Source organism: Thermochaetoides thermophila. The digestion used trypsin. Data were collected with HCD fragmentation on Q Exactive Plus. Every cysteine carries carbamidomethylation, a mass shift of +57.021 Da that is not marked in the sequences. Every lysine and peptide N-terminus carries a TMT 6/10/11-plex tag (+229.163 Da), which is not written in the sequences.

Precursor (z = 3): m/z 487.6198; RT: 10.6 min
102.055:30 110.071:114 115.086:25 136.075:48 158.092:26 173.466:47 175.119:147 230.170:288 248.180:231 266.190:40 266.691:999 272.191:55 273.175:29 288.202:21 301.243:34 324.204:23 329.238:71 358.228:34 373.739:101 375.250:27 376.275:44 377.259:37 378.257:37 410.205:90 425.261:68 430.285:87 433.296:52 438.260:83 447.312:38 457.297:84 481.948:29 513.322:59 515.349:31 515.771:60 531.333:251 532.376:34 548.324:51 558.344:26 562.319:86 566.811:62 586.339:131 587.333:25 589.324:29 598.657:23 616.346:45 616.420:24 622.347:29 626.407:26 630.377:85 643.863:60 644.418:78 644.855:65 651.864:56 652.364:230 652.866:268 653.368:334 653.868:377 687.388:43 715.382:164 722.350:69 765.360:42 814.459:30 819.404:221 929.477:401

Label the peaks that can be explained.
175.119: y1
532.376: y2
266.691: y2++
324.204: y3++
373.739: y4++
438.260: y5++
566.811: y7++
329.238: b1
457.297: b2
586.339: b3
715.382: b4
929.477: b6
158.092: y1-NH3
515.349: y2-NH3
630.377: y3-NH3
301.243: a1
558.344: a3
687.388: a4
481.948: prec-NH3+++
102.055: imm. E
230.170: cleaved tag

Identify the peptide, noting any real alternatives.
VQEEVDKR, 0.99

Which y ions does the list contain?
y1, y2, y3, y4, y5 and y7.

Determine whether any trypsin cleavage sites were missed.
1, namely after K7.

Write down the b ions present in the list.
b1, b2, b3, b4 and b6.

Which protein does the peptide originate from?
N-acetyltransferase domain-containing protein (CTHT_0074220, G0SI23, Chaetomium thermophilum), residues 137 to 144.